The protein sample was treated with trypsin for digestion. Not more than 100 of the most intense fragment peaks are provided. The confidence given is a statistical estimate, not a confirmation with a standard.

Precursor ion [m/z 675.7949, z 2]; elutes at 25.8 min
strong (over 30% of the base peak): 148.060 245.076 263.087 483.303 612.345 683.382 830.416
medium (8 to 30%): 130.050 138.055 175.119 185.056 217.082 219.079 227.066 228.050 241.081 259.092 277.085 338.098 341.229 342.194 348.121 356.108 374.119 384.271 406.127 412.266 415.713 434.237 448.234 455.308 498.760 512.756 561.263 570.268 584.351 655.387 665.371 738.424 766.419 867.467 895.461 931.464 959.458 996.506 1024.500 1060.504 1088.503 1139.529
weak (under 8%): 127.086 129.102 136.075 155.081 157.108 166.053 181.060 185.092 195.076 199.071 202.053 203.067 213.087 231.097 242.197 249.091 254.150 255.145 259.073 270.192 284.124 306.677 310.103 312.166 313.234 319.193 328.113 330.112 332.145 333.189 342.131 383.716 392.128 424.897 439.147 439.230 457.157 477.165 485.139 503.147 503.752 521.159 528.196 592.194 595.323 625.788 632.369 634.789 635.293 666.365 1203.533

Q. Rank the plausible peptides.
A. RLAAAEAM[+15.9949]EEDE 0.99

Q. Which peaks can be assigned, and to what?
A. y1 +E 148.060; y2 +D 263.087; y3 +E 392.128; b2 +RL 270.192; b3 +A 341.229; b4 +A 412.266; b5 +A 483.303; b6 +E 612.345; b6++ 306.677; b7 +A 683.382; b7++ 342.194; b8 +M[+15.9949] 830.416; b8++ 415.713; b9 +E 959.458; b10 +E 1088.503; b11 +D 1203.533; y1-H2O 130.050; y2-H2O 245.076; y3-H2O 374.119; b6-NH3 595.323; b7-H2O 665.371; b7-H2O++ 333.189; b8-CH4SO 766.419; b9-CH4SO 895.461; b10-CH4SO 1024.500; b11-CH4SO 1139.529; a2 242.197; a3 313.234; a4 384.271; a5 455.308; a6 584.351; a7 655.387; a9 931.464; a10 1060.504; internal AM[+15.9949] 219.079; internal EE-CO 231.097; internal EE-H2O 241.081; internal M[+15.9949]E-CO 249.091; internal M[+15.9949]E-H2O 259.073; internal EE 259.092; internal M[+15.9949]E 277.085; internal EAM[+15.9949]-H2O 330.112; internal EAM[+15.9949] 348.121; internal M[+15.9949]EE 406.127; internal EAM[+15.9949]E 477.165